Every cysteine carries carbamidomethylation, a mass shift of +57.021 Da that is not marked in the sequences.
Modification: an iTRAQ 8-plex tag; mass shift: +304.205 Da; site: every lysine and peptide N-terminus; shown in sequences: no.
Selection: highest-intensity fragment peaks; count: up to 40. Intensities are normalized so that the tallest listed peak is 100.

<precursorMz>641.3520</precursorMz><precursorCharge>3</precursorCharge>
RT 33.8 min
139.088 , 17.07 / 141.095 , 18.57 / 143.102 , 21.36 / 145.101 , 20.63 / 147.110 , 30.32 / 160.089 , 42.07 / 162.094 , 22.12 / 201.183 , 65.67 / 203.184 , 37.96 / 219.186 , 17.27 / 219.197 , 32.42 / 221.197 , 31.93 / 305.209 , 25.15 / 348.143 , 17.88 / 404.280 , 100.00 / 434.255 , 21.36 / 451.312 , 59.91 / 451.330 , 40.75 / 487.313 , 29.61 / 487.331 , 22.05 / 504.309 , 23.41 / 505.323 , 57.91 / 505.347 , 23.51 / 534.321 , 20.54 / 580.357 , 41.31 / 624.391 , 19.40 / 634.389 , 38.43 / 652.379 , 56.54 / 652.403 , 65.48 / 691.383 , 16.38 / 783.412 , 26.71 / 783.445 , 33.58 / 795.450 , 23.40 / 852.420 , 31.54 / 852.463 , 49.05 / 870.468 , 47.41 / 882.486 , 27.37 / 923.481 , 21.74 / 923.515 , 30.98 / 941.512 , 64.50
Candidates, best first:
#1 VTFMSAVSSQEK, probability 99%
Theoretical neutral mass: 1921.0440 Da
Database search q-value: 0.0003
Labelled peaks:
139.088 , 17.07 unassigned / 141.095 , 18.57 unassigned / 143.102 , 21.36 unassigned / 145.101 , 20.63 unassigned / 147.110 , 30.32 unassigned / 160.089 , 42.07 unassigned / 162.094 , 22.12 unassigned / 201.183 , 65.67 unassigned / 203.184 , 37.96 unassigned / 219.186 , 17.27 unassigned / 219.197 , 32.42 unassigned / 221.197 , 31.93 unassigned / 305.209 , 25.15 unassigned / 348.143 , 17.88 unassigned / 404.280 , 100.00 b1 / 434.255 , 21.36 unassigned / 451.312 , 59.91 y1 / 451.330 , 40.75 unassigned / 487.313 , 29.61 b2-18 / 487.331 , 22.05 unassigned / 504.309 , 23.41 unassigned / 505.323 , 57.91 b2 / 505.347 , 23.51 unassigned / 534.321 , 20.54 unassigned / 580.357 , 41.31 y2 / 624.391 , 19.40 a3 / 634.389 , 38.43 b3-18 / 652.379 , 56.54 unassigned / 652.403 , 65.48 b3 / 691.383 , 16.38 y3-17 / 783.412 , 26.71 unassigned / 783.445 , 33.58 b4 / 795.450 , 23.40 y4 / 852.420 , 31.54 unassigned / 852.463 , 49.05 b5-18 / 870.468 , 47.41 b5 / 882.486 , 27.37 y5 / 923.481 , 21.74 b6-18 / 923.515 , 30.98 unassigned / 941.512 , 64.50 b6

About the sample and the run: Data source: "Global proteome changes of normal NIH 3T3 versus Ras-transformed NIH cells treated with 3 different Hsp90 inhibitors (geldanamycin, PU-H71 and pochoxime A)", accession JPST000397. Source species: Mus musculus. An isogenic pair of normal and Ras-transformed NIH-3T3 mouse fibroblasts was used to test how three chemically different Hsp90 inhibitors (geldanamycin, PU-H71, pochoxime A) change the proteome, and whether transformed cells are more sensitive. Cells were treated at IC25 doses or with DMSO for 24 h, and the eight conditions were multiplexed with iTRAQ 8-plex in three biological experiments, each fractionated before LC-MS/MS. Sample conditions: material: cultured fibroblast cells; time: 24 h treatment; medium: DMEM with 10% fetal bovine serum; mixed in run: normal NIH-3T3 and Ras-transformed NIH-3T3 cells treated with vehicle (DMSO), geldanamycin, PU-H71 or pochoxime A. Proteins were subjected to digestion with trypsin. The data come from TripleTOF 5600.